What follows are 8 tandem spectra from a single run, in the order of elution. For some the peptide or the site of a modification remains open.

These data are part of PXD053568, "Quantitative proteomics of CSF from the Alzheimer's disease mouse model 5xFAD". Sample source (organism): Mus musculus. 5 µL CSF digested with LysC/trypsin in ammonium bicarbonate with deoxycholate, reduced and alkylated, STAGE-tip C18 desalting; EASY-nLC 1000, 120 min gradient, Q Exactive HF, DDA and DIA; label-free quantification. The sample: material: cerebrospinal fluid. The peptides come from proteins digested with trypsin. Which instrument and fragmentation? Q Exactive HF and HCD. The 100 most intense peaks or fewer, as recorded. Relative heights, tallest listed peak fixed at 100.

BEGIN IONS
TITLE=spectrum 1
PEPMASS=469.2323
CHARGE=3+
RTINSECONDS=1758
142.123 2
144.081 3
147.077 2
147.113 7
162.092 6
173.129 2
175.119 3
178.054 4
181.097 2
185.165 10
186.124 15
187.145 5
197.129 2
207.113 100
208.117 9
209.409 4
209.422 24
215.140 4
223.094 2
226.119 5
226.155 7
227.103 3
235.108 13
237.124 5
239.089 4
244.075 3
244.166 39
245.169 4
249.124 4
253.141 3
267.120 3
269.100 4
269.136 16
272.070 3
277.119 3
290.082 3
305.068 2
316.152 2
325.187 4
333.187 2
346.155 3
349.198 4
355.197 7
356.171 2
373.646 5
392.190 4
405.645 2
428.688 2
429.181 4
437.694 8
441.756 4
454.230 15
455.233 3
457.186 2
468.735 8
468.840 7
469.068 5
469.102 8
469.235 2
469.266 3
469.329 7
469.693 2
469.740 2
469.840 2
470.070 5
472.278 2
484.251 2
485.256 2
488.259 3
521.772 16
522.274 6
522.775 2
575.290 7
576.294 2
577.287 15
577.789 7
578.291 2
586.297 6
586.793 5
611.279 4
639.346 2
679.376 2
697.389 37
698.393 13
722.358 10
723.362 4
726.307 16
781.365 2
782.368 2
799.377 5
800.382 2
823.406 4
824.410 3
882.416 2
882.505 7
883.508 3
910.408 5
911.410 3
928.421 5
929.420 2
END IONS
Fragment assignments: 147.113 y(1); 244.166 y(2); 472.278 y(4); 697.389 y(6); 349.198 y(6)++; 882.505 y(8); 441.756 y(8)++; 521.772 y(9)++; 586.297 y(10)++; 235.108 b(2); 226.155 y(2)-H2O; 355.197 y(3)-H2O; 679.376 y(6)-H2O; 577.287 y(10)-H2O++; 207.113 a(2); 469.235 p+++; 186.124 GK internal; 226.119 PQ internal; 227.103 EP internal; 249.124 FE-CO internal; 272.070 EC[+57.0215]-H2O internal; 277.119 FE internal; 290.082 EC[+57.0215] internal; 325.187 PQV internal; 346.155 C[+57.0215]GK internal; 454.230 PQVE internal; 208.117 a(2) isotope; 245.169 y(2) isotope; 455.233 PQVE internal isotope; 522.274 y(9)++ isotope; 522.775 y(9)++ 2nd isotope; 577.789 y(10)-H2O++ isotope; 578.291 y(10)-H2O++ 2nd isotope; 698.393 y(6) isotope; 883.508 y(8) isotope
Peptide: SFEC[+57.0215]GKPQVEPK
Est. probability: 99%
Chemical formula: C61H96N16O20S
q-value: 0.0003
Cleavage: one end was not made by the enzyme

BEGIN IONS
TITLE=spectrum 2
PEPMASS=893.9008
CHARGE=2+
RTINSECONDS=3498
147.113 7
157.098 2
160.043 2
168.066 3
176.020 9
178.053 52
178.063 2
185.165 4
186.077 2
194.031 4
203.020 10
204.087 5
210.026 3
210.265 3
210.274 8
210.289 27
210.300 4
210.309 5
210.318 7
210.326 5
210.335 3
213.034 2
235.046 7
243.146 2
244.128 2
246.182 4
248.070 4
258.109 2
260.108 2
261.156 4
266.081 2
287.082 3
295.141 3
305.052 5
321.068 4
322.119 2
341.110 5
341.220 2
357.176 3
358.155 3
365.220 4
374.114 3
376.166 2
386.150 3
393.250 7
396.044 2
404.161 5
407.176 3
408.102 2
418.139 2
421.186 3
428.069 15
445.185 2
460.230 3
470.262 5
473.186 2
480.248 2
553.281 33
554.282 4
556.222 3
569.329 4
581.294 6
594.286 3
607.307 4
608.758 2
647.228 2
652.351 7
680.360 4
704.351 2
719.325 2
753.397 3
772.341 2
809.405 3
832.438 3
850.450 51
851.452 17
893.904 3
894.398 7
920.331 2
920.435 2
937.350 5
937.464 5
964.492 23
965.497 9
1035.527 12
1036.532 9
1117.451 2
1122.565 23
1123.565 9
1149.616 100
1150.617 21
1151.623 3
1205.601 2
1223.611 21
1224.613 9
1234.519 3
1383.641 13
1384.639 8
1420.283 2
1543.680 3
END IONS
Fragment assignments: 147.113 y(1); 246.182 y(2); 393.250 y(3); 553.281 y(4); 652.351 y(5); 753.397 y(6); 850.450 y(7); 964.492 y(8); 1035.527 y(9); 1122.565 y(10); 1223.611 y(11); 1383.641 y(12); 1543.680 y(13); 772.341 y(13)++; 157.098 b(2); 244.128 b(3); 404.161 b(4); 937.350 b(9); 1234.519 b(12); 832.438 y(7)-H2O; 1205.601 y(11)-H2O; 386.150 b(4)-H2O; 647.228 b(6)-H2O; 920.331 b(9)-NH3; 1117.451 b(11)-H2O; 376.166 a(4); 893.904 p++; 407.176 VC[+57.0215]F internal; 408.102 SC[+57.0215]C[+57.0215] internal; 554.282 y(4) isotope; 851.452 y(7) isotope; 894.398 p++ isotope; 965.497 y(8) isotope; 1036.532 y(9) isotope; 1123.565 y(10) isotope; 1224.613 y(11) isotope; 1384.639 y(12) isotope
Peptide: VGSC[+57.0215]C[+57.0215]TSANPTVC[+57.0215]FVK
Est. probability: 99%
Chemical formula: C73H119N21O25S3
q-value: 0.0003
Cleavage: one end was not made by the enzyme

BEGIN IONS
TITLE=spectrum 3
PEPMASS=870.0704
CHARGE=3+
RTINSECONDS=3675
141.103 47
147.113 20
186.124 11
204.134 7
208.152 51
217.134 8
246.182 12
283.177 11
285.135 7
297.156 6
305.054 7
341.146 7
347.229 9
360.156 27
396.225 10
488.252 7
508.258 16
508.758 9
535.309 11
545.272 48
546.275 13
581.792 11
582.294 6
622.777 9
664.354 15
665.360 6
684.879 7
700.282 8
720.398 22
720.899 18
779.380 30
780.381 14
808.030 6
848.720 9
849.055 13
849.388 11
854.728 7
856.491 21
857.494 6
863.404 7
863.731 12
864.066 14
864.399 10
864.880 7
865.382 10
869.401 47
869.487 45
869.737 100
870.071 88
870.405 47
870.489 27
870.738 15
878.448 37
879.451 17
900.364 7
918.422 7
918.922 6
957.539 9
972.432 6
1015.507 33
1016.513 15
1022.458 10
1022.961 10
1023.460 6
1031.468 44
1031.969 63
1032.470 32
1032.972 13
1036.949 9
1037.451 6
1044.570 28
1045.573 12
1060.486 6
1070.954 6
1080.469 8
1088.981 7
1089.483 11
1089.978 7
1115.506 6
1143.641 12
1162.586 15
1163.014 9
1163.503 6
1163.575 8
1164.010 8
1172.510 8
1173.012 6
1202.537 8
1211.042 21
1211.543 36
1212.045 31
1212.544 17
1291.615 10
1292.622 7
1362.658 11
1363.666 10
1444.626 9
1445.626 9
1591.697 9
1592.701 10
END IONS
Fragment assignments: -
Peptide: no reliable match

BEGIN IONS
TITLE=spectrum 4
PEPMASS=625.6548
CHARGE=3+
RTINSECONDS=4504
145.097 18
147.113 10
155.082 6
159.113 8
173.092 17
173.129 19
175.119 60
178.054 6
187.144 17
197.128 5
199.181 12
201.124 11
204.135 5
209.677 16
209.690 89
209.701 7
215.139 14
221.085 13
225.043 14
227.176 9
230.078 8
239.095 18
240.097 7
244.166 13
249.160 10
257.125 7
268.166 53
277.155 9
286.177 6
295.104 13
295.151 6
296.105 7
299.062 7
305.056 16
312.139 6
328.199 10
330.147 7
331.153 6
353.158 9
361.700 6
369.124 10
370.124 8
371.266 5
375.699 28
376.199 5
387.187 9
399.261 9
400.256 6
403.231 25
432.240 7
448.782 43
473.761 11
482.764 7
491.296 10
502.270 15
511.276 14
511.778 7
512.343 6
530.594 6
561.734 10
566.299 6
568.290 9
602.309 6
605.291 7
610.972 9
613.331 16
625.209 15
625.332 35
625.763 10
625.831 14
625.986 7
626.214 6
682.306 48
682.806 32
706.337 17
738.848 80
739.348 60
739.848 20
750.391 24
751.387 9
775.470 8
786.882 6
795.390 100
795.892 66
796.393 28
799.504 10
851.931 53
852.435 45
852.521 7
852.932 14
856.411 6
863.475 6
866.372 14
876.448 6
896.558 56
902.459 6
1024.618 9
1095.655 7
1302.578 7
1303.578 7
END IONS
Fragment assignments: -
Peptide: none found

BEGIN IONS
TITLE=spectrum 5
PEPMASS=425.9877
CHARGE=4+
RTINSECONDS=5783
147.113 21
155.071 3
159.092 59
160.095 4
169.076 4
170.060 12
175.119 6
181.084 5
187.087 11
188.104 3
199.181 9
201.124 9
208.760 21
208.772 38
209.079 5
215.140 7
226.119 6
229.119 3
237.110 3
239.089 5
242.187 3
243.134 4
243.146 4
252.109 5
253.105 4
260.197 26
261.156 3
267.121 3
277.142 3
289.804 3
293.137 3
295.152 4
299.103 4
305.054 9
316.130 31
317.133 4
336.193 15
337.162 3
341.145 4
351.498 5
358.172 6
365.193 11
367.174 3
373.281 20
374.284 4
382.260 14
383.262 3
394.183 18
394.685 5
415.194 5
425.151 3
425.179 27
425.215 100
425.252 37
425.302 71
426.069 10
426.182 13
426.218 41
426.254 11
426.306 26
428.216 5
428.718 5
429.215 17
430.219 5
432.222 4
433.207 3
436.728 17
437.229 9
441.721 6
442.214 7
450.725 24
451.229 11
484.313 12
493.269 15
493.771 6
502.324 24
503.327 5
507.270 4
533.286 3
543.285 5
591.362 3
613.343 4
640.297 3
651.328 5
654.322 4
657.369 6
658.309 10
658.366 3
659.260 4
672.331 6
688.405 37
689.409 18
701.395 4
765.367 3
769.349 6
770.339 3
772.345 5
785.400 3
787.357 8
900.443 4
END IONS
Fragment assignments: 147.113 y(1); 260.197 y(2); 373.281 y(3); 502.324 y(4); 688.405 y(5); 243.146 b(2); 358.172 b(3); 415.194 b(4); 543.285 b(5); 672.331 b(6); 787.357 b(7); 394.183 b(7)++; 900.443 b(8); 450.725 b(8)++; 507.270 b(9)++; 242.187 y(2)-H2O; 484.313 y(4)-H2O; 336.193 y(5)-NH3++; 226.119 b(2)-NH3; 341.145 b(3)-NH3; 654.322 b(6)-H2O; 769.349 b(7)-H2O; 770.339 b(7)-NH3; 441.721 b(8)-H2O++; 442.214 b(8)-NH3++; 201.124 DL-CO internal; 215.140 EI-CO internal; 229.119 DL internal; 243.134 EI internal; 316.130 WE internal; 429.215 IWE internal; 159.092 immonium W; 160.095 immonium W isotope; 317.133 WE internal isotope; 374.284 y(3) isotope; 394.685 b(7)++ isotope; 430.219 IWE internal isotope; 451.229 b(8)++ isotope; 503.327 y(4) isotope; 689.409 y(5) isotope
Peptide: KNN[+0.9840]GKEDLIWEILK
Est. probability: 95%
Chemical formula: C77H125N19O24
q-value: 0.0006

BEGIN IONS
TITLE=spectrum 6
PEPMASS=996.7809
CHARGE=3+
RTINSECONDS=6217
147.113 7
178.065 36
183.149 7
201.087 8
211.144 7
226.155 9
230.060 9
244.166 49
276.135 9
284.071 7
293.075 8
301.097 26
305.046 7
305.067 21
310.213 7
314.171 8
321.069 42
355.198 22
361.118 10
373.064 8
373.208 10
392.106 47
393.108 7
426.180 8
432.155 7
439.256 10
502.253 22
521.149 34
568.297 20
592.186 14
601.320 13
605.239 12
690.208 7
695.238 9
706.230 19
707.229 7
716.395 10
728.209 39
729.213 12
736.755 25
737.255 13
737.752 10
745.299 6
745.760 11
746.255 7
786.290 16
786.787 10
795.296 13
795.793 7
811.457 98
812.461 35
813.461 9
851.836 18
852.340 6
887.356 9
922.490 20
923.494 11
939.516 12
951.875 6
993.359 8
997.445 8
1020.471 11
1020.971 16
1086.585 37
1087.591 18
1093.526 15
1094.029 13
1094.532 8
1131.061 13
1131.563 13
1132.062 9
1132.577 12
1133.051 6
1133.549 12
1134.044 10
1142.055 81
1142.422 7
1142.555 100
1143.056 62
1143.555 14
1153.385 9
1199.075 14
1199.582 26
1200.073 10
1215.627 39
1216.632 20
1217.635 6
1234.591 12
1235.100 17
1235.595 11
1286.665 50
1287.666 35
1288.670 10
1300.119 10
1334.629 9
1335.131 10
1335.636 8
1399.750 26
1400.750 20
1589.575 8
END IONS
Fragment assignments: -
Peptide: unknown

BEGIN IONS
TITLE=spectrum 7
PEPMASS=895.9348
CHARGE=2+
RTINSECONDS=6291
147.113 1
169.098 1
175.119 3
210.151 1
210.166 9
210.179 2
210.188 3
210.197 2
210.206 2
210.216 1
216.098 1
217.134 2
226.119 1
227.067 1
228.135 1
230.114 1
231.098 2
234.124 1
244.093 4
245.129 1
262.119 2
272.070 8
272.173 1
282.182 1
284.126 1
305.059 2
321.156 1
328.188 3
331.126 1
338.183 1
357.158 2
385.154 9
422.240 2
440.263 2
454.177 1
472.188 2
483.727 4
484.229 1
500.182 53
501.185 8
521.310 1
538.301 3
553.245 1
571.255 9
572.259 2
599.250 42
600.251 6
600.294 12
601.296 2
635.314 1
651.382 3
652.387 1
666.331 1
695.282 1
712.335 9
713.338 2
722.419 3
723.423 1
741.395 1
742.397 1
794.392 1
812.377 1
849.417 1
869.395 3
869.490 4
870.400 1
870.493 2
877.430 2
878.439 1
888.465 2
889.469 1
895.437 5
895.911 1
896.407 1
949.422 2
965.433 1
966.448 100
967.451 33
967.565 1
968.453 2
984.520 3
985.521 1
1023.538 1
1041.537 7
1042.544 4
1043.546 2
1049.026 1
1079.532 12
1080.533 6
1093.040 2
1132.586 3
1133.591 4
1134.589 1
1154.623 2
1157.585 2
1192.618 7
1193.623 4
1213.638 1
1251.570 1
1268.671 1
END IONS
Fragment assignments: 175.119 y(1); 272.173 y(2); 440.263 y(4); 600.294 y(5); 812.377 y(7); 869.395 y(8); 966.448 y(9); 483.727 y(9)++; 1079.532 y(10); 1192.618 y(11); 272.070 b(2); 385.154 b(3); 500.182 b(4); 599.250 b(5); 712.335 b(6); 949.422 y(9)-NH3; 357.158 a(3); 472.188 a(4); 571.255 a(5); 169.098 PA internal; 328.188 LDV internal; 484.229 y(9)++ isotope; 501.185 b(4) isotope; 572.259 a(5) isotope; 600.251 b(5) isotope; 601.296 y(5) isotope; 713.338 b(6) isotope; 870.400 y(8) isotope; 967.451 y(9) isotope; 968.453 y(9) 2nd isotope; 1080.533 y(10) isotope; 1193.623 y(11) isotope
Peptide: C[+57.0215]Q[-17.0265]LDVLLPGPDC[+57.0215]PAPR
Est. probability: 75%
Alternatives: none of these (25%)

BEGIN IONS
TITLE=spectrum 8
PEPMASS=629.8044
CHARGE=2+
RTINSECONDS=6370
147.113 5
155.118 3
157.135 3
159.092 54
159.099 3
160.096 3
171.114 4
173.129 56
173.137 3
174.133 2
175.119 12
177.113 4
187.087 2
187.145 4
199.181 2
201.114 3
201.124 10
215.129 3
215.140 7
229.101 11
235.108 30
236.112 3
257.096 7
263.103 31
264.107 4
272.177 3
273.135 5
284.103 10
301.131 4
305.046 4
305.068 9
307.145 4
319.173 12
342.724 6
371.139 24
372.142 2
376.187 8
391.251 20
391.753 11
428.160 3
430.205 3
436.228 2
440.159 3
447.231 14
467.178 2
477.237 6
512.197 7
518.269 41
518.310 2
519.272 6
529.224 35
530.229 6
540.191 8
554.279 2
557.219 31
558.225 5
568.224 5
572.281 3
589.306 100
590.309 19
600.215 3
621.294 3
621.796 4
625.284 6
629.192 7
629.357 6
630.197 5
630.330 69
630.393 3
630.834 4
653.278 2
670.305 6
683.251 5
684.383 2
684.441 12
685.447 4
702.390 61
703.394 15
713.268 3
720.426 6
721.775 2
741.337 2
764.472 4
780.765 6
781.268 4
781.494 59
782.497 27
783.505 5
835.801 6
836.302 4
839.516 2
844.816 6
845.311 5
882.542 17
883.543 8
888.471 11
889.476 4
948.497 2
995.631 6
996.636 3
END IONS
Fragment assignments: 175.119 y(1); 319.173 y(3); 447.231 y(4); 518.269 y(5); 589.306 y(6); 702.390 y(7); 888.471 y(8); 257.096 b(2); 371.139 b(3); 557.219 b(4); 670.305 b(5); 741.337 b(6); 430.205 y(4)-NH3; 572.281 y(6)-NH3; 684.383 y(7)-H2O; 436.228 y(8)-NH3++; 540.191 b(4)-NH3; 653.278 b(5)-NH3; 229.101 a(2); 529.224 a(4); 621.294 p-NH3++; 273.135 NW-CO internal; 301.131 NW internal; 159.092 immonium W; 160.096 immonium W isotope; 372.142 b(3) isotope; 519.272 y(5) isotope; 530.229 a(4) isotope; 558.225 b(4) isotope; 590.309 y(6) isotope; 621.796 p-NH3++ isotope; 703.394 y(7) isotope; 889.476 y(8) isotope
Peptide: C[+39.9949]LNWLAAQGSR
Est. probability: 75%
Alternatives: none of these (25%)